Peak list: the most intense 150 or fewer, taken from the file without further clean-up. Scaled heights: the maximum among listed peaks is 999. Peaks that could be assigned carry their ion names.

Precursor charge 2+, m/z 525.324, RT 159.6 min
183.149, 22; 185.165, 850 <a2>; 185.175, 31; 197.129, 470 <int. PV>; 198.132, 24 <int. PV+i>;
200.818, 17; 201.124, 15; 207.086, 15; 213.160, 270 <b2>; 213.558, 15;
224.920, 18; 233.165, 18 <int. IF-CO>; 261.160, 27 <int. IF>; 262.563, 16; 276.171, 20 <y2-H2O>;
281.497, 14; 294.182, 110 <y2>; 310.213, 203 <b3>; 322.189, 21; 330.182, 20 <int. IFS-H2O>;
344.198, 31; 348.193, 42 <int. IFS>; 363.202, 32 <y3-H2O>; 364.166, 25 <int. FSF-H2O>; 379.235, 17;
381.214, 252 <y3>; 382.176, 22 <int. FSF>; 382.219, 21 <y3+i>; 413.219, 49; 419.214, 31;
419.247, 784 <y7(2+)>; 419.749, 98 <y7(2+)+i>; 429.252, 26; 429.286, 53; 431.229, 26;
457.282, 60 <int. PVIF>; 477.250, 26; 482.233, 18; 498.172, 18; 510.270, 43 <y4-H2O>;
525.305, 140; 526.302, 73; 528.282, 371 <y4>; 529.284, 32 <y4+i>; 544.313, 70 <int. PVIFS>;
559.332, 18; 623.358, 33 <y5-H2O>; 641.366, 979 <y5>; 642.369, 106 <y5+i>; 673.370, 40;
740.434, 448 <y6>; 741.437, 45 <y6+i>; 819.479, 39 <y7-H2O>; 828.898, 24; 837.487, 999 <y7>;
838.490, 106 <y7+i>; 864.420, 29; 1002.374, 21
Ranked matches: {"VLPVIFSFK": "99%"}
PTMs: none | Chemical formula: C54H84N10O11 | Calculated monoisotopic mass: 1048.6321 Da | Matched intensity: 89% | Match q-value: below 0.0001 | Source protein: ABC-type export system, membrane fusion protein (CT0553, Q8KEX9) | Measured neutral mass: 1048.633 Da | Residues whose order the peaks leave open: V1-L2, F8-K9

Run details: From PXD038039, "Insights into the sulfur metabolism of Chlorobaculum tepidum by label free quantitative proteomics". The sample was taken from Chlorobaculum tepidum TLS. Sample conditions: material: whole cell lysate; time: 20 hours post incubation. The proteins were cleaved with trypsin. Note that fragmentation was by HCD.